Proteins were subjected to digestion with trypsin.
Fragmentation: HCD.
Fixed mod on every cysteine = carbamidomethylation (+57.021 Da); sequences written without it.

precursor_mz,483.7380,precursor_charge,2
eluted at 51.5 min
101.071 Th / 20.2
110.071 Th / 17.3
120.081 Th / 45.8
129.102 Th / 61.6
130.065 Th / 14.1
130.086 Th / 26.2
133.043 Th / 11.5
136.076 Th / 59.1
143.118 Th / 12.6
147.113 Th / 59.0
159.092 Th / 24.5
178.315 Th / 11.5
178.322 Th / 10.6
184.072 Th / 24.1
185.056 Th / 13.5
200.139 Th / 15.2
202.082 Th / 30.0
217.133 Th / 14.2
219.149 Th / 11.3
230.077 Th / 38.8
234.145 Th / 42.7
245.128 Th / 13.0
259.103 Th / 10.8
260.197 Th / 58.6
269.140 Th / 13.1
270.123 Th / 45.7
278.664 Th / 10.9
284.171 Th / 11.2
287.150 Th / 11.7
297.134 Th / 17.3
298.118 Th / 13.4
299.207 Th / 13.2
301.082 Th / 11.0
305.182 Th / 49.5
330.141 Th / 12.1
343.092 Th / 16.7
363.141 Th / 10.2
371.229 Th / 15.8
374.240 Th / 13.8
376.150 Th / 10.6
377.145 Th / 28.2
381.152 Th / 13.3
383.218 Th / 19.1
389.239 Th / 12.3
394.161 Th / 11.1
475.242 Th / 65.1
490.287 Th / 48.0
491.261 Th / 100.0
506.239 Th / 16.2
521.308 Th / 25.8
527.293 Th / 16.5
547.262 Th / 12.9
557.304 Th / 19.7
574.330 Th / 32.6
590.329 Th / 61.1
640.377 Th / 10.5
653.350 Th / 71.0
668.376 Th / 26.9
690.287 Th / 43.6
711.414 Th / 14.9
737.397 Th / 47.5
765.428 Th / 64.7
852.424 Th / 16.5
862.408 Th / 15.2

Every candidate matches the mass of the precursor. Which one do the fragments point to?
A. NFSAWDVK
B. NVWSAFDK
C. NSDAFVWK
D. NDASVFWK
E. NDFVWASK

NDFVWASK, option E.

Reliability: 99%
Annotated peaks:
120.08  imm. F
129.10  y1-H2O
130.09  y1-NH3
147.11  y1
159.09  imm. W
202.08  a2
230.08  b2
234.15  y2
305.18  y3
377.15  b3
491.26  y4
590.33  y5
737.40  y6
852.42  y7
Probably co-isolated: KVASNGQPFFNLK (3+), giving y2 260.20, b3 299.21, y3 374.24, y4 521.31, b6 557.30, y5 668.38, y6 765.43